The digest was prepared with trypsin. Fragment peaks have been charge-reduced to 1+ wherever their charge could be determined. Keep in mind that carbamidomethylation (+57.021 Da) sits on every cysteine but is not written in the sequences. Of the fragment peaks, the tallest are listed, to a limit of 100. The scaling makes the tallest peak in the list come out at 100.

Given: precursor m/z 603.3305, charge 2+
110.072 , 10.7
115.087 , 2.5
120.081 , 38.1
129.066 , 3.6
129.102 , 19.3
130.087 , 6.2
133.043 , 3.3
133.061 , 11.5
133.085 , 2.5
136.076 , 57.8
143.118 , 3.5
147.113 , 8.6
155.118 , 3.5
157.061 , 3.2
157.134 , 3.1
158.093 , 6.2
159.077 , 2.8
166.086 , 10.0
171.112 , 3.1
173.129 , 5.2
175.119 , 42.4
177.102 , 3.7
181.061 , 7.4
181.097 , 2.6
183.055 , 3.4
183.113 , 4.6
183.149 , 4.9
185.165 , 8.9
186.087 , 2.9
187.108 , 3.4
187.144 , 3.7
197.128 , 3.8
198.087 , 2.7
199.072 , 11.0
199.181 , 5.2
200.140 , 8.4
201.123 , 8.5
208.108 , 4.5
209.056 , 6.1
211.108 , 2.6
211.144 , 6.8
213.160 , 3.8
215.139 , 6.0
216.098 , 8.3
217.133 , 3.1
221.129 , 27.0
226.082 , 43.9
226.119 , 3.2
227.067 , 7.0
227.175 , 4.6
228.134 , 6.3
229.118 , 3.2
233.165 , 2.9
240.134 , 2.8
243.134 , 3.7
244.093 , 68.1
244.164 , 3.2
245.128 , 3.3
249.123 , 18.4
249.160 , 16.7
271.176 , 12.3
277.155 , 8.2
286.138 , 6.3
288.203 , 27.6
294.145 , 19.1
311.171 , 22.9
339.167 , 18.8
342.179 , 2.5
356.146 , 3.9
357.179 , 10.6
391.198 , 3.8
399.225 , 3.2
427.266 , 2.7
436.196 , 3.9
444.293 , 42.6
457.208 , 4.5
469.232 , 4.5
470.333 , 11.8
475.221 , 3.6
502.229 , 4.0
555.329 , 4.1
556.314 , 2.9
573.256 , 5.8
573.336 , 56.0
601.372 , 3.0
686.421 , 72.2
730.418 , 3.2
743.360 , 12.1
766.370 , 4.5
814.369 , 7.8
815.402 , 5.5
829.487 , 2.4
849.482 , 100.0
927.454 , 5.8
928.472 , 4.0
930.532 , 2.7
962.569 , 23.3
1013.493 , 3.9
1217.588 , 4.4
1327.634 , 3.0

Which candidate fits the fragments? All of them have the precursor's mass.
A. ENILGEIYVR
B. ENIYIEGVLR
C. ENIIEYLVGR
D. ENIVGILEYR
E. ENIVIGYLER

Best fit: B
The counts of b and y ions that match are 5 for A, 9 for B, 6 for C, 5 for D and 5 for E.

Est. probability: 99%
Explained peaks:
immonium Y 136.076
y1-17 158.093
y1 175.119
int. VL-28 185.165
int. NI-28 200.140
int. VL 213.160
int. IE-28 215.139
a2 216.098
b2-18 226.082
b2-17 227.067
int. NI 228.134
int. IE 243.134
b2 244.093
int. IY-28 249.160
y2-17 271.176
int. IY 277.155
int. EGV 286.138
y2 288.203
b3-18 339.167
b3 357.179
int. NIY 391.198
int. IEGV 399.225
y4-17 427.266
y4 444.293
b4-18 502.229
y5-18 555.329
y5-17 556.314
y5 573.336
y6 686.421
y7 849.482
y8 962.569